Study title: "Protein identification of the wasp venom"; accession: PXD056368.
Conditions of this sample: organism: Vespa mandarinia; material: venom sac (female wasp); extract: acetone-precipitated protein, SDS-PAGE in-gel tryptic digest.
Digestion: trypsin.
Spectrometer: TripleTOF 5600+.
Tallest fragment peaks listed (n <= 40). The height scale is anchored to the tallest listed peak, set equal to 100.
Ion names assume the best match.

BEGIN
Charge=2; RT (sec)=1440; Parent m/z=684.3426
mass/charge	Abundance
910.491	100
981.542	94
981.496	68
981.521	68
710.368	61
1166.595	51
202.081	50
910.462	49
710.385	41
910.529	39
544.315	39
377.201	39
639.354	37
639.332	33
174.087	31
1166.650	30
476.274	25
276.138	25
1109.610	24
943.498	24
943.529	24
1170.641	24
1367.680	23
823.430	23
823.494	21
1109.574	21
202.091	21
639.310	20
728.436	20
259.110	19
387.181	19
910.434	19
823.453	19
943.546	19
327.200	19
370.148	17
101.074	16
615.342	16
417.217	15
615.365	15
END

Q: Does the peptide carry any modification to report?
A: No modification to report.

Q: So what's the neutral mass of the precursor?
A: 1366.671 Da, i.e. (m/z − 1.00728) × 2.

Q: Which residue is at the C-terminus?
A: The residue is lysine (K).

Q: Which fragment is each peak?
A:
- y(8), 910.491
- y(9), 981.521
- y(6), 710.368
- y(11), 1166.595
- b(2), 202.081
- y(3), 377.201
- y(5), 639.332
- a(2), 174.087
- y(4), 476.274
- parent, 1367.680
- y(10), 1109.574
- y(7), 823.453

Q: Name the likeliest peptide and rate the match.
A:
#1 NSGQASLAYVTEK (99%)

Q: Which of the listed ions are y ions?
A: y3, y4, y5, y6, y7, y8, y9, y10 and y11.

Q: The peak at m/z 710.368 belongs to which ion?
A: That peak, m/z 710.368, is y(6): the last 6 residues (AYVTEK), charge 1+.

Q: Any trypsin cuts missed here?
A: No site was missed.

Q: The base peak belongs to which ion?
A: m/z 910.491 corresponds to y(8), i.e. the last 8 residues (SLAYVTEK), charge 1+.